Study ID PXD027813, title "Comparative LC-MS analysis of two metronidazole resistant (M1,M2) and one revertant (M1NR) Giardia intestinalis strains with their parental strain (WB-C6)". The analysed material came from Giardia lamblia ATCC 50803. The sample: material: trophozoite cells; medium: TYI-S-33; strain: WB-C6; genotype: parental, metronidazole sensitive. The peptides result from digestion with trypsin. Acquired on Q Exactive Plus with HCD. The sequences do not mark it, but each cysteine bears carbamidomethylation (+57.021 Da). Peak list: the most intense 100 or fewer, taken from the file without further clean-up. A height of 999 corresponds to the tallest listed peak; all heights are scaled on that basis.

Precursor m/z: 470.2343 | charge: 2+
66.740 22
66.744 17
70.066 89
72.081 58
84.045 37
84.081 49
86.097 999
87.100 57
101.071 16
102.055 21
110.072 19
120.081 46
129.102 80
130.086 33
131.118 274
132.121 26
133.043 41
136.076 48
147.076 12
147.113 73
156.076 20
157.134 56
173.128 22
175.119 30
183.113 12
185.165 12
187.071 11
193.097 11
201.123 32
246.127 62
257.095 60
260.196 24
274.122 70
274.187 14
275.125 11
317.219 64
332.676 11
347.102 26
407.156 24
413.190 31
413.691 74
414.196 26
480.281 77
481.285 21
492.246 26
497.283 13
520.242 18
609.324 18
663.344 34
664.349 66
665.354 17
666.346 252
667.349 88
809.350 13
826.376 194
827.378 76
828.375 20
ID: LCGEYGLK
Match probability: 99%
Modified residues: only the fixed ones
Monoisotopic mass: 938.4532 Da
Precursor error: +1.0 ppm
Explained intensity: 71%
Bond coverage: 7 of 7
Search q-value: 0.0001
Protein: Ribosomal protein S9 (GL50803_004547, A8BKS8)
Residues: 32-39
Order not fixed by the main ion series: none
Peak assignments: 84.05 is imm. E-H2O, 84.08 is imm. K-NH3, 86.10 is imm. L/I, 87.10 is imm. L/I isotope, 102.06 is imm. E, 129.10 is y_1-H2O+, 130.09 is y_1-NH3+, 133.04 is imm. C(cam), 136.08 is imm. Y, 147.11 is y_1+, 187.07 is int GE, 246.13 is a_2+, 260.20 is y_2+, 274.12 is b_2+, 275.13 is b_2+ isotope, 317.22 is y_3+, 347.10 is int CGE, 407.16 is int GEYG, 413.69 is y_7++, 414.20 is y_7++ isotope, 480.28 is y_4+, 481.29 is y_4+ isotope, 609.32 is y_5+, 666.35 is y_6+, 667.35 is y_6+ isotope, 809.35 is y_7-NH3+, 826.38 is y_7+, 827.38 is y_7+ isotope, 828.38 is y_7+ 2nd isotope